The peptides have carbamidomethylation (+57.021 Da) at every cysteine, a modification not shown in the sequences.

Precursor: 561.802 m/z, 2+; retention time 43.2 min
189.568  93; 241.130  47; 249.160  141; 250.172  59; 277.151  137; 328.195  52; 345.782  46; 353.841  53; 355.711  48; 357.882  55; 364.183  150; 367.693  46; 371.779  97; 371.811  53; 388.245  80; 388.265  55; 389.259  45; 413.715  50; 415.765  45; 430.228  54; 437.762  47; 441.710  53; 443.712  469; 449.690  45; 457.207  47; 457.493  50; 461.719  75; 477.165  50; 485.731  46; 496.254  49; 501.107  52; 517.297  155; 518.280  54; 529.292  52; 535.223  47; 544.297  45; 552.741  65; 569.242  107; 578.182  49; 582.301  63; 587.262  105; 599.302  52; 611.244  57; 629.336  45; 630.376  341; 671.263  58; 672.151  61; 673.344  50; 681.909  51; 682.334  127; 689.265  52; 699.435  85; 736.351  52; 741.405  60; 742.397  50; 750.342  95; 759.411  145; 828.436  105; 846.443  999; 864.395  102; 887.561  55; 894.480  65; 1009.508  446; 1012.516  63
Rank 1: LYSEIEQLK
Posterior probability: 99%
Other possibilities: nothing close
Mods: none; Chemical formula: C51H83N11O17; Bonds covered: 6 of 8; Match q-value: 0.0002; Order not shown by the fragments: Q7-K9
Assignments: 388.245 y3 | 517.297 y4 | 630.376 y5 | 759.411 y6 | 846.443 y7 | 1009.508 y8 | 277.151 b2 | 364.183 b3 | 741.405 y6-H2O | 742.397 y6-NH3 | 828.436 y7-H2O | 496.254 y8-H2O^2 | 249.160 a2

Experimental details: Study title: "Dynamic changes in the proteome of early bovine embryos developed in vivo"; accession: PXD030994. The sample was prepared from Bos taurus. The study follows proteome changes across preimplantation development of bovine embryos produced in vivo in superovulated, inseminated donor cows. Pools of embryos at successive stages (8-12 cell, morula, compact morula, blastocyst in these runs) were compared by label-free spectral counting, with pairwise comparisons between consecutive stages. The sample: strain: Holstein (donor dams); material: pooled embryos; setting: developed in vivo; time: 8-12 cell stage. Protease used: trypsin. The mass spectrometer used for acquisition was timsTOF Pro.